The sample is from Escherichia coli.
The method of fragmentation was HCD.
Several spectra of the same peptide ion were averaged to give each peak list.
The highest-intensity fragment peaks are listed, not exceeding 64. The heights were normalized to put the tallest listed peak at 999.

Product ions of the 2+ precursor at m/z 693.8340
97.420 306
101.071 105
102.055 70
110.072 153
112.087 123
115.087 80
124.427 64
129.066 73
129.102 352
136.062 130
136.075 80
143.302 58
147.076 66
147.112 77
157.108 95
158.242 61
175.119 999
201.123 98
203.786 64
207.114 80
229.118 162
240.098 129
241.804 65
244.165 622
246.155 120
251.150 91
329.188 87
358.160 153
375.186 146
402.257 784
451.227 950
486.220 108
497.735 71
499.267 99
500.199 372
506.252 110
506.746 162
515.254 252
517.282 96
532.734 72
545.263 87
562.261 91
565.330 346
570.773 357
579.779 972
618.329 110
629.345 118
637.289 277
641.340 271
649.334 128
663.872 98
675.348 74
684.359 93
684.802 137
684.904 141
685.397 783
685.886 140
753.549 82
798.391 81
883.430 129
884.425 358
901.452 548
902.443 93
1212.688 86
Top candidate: LDEQPGETN[Deamidated]ARR [0.99]
Modifications: deamidation on N9; Chemical formula: C55H91N19O23; Intensity explained: 57%; Order not shown by the fragments: P5-E7, A10-R11
Interpreted peaks:
| m/z | ion |
|---|---|
| 101.071 | Imm-Q |
| 102.055 | Imm-E |
| 112.087 | Imm-R-NH3 |
| 157.108 | y1-H2O |
| 175.119 | y1 |
| 201.123 | a2 |
| 229.118 | b2 |
| 358.160 | b3 |
| 402.257 | y3 |
| 451.227 | y8++ |
| 486.220 | b4 |
| 499.267 | y4-H2O |
| 500.199 | internal PGETN[Deamidated] |
| 506.252 | y9-H2O++ |
| 506.746 | y9-NH3++ |
| 515.254 | y9++ |
| 517.282 | y4 |
| 570.773 | y10-H2O++ |
| 579.779 | y10++ |
| 618.329 | y5 |
| 637.289 | y11++ |
| 883.430 | y8-H2O |
| 884.425 | y8-NH3 |
| 901.452 | y8 |
| 902.443 | y8 M+1 |